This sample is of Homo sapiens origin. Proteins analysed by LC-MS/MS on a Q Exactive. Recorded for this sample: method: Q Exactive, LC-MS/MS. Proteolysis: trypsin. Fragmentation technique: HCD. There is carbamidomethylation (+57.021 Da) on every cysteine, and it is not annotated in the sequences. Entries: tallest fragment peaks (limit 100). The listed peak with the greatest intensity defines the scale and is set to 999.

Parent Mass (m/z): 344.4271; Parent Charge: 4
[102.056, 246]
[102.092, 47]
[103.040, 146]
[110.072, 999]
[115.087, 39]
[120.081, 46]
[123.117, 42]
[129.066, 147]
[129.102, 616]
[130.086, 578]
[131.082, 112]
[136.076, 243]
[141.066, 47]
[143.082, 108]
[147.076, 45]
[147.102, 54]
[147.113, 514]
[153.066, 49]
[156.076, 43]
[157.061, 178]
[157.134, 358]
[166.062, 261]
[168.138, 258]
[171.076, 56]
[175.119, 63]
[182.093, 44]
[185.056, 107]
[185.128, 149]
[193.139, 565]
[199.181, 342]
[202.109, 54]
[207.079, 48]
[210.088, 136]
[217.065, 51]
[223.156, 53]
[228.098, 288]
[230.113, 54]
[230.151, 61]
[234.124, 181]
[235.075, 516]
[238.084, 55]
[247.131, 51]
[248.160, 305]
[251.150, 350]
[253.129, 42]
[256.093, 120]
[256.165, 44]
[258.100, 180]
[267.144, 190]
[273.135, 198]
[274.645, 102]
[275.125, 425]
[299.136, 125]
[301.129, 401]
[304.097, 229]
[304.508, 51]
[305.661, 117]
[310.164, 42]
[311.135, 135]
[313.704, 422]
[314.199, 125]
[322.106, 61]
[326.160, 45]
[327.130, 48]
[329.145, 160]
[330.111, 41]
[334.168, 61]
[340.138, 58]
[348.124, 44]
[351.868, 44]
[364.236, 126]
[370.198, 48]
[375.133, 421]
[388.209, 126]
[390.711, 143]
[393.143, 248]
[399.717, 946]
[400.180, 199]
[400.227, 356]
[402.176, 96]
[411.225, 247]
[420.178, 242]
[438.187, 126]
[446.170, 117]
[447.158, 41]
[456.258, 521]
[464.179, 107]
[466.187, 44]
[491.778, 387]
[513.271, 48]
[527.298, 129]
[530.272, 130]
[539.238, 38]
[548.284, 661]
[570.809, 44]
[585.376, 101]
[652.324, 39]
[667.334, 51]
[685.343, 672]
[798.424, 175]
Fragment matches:
110.072,imm. H
115.087,int(AA-CO)
129.102,y1-H2O
130.086,y1-NH3
136.076,imm. Y
143.082,int(AA)
147.113,y1
157.134,int(AL-CO)
171.076,b2-CH4SO
185.128,int(AL)
207.079,a2
217.065,b2-H2O
223.156,int(IH-CO)
230.113,int(SAA)
230.151,y2-H2O
235.075,b2
247.131,int(HH-CO)
248.160,y2
251.150,int(IH)
256.165,int(AAL)
273.135,int(HY-CO)
274.645,y4²⁺
275.125,int(HH)
301.129,int(HY)
304.097,b3-H2O
304.508,y7³⁺
322.106,b3
329.145,b4-CH4SO
334.168,y5-H2O²⁺
351.868,y9³⁺
364.236,int(LIH)
375.133,b4-H2O
388.209,int(IHH)
390.711,y6-H2O²⁺
393.143,b4
399.717,y6²⁺
400.180,b5-CH4SO
402.176,int(HYT)
411.225,y3
438.187,int(HHY)
446.170,b5-H2O
456.258,y7²⁺
464.179,b5
491.778,y8²⁺
513.271,b6-CH4SO
527.298,y9²⁺
530.272,y4-H2O
539.238,int(HHYT)
548.284,y4
570.809,y10²⁺
667.334,y5-H2O
685.343,y5
798.424,y6
Possible sequences: {"M[Oxidation]SSAALIHHYTK": "confident, 99%"}
Elemental formula: C60H95N17O18S; Mass error: +2.3 ppm; Matched intensity: 67%; Source protein: 4-hydroxy-2-oxoglutarate aldolase, mitochondrial (HOGA1, Q86XE5); Organism: Homo sapiens; Observed mass: 1373.679 Da; Order not fixed by the main ion series: M1-S2